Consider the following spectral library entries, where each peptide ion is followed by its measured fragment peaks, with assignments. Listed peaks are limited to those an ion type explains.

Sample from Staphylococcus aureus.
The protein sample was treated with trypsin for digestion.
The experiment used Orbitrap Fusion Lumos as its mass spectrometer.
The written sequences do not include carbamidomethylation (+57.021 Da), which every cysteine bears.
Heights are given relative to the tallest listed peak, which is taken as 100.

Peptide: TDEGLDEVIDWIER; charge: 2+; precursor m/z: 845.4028
175.119	9 y(1)
187.071	3 internal-EG
189.087	7 a(2)
199.071	2 b(2)-H2O
217.082	21 b(2)
229.118	1 internal-LD
245.077	8 internal-DE
284.088	1 internal-DEG-H2O
286.142	2 internal-GLD
302.099	7 internal-DEG
304.162	5 y(2)
328.114	3 b(3)-H2O
344.146	3 internal-DEV
346.125	5 b(3)
385.136	6 b(4)-H2O
403.146	10 b(4)
417.246	6 y(3)
488.236	6 a(5)
498.220	3 b(5)-H2O
516.232	3 b(5)
586.297	2 y(4)-NH3
603.326	45 y(4)
613.249	3 b(6)-H2O
631.259	2 b(6)
701.324	1 y(5)-NH3
718.353	30 y(5)
742.291	2 b(7)-H2O
760.302	2 b(7)
831.436	48 y(6)
859.365	2 b(8)
930.504	38 y(7)
1041.536	8 y(8)-H2O
1059.546	43 y(8)
1156.562	3 y(9)-H2O
1157.554	3 y(9)-NH3
1174.571	100 y(9)
1287.655	19 y(10)
1326.667	1 y(11)-H2O
1344.676	46 y(11)
1455.705	5 y(12)-H2O
1473.717	12 y(12)
1588.756	2 y(13)
How sure: 99%

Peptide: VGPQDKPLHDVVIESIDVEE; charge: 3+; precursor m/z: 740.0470
130.050	5 y(1)-H2O
148.060	13 y(1)
173.128	2 internal-SI-CO
187.107	5 internal-DV-CO
201.123	3 internal-SI
215.102	3 internal-DV
226.118	2 internal-PQ
229.118	7 internal-ID
243.134	2 internal-IE
259.092	33 y(2)-H2O
277.103	6 y(2)
312.156	3 internal-IES-H2O
316.150	4 internal-SID
330.167	2 internal-IES
341.145	2 internal-PQD
382.210	2 b(4)
398.168	2 internal-GPQD
445.195	3 internal-ESID
497.236	5 b(5)
625.328	4 b(6)
661.367	2 internal-PLHDVV
835.467	3 b(8)
913.477	2 b(17)-NH3²⁺
972.525	5 b(9)
1087.555	32 b(10)
1186.622	74 b(11)
1267.672	3 b(12)-H2O
1285.689	100 b(12)
1398.773	46 b(13)
1527.817	46 b(14)
1596.836	57 b(15)-H2O
1614.850	41 b(15)
1709.927	6 b(16)-H2O
1842.961	58 b(17)
How sure: 99%